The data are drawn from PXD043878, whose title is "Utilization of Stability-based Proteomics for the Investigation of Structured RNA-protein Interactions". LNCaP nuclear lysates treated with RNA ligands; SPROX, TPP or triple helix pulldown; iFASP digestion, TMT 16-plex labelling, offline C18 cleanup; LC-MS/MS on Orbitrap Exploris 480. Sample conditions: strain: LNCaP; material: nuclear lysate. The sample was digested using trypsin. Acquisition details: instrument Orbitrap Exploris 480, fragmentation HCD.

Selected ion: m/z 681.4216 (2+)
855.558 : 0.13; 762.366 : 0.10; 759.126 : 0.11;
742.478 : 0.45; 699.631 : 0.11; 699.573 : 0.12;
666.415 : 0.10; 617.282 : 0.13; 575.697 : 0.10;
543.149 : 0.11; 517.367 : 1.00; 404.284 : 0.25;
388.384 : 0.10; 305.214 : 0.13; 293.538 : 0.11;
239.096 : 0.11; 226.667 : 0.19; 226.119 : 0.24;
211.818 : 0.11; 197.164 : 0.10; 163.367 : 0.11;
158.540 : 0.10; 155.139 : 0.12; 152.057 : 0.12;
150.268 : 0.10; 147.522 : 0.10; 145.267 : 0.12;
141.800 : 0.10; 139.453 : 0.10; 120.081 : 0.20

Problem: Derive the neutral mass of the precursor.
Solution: In daltons, 1360.829, from (m/z − 1.00728) × 2.

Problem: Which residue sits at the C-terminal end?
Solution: Phenylalanine (F)

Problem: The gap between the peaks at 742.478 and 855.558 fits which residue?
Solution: Difference 113.080, in line with leucine or isoleucine (L/I) (residue mass 113.084).

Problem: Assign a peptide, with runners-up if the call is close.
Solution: [+304.2071]-VLPQLLLDF - very likely, 95%

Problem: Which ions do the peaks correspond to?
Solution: b2 = 517.367 | b4 = 742.478 | b1 = 404.284 | int(PQ) = 226.119 | imm. F = 120.081 | b5 = 855.558 | cleaved tag = 305.214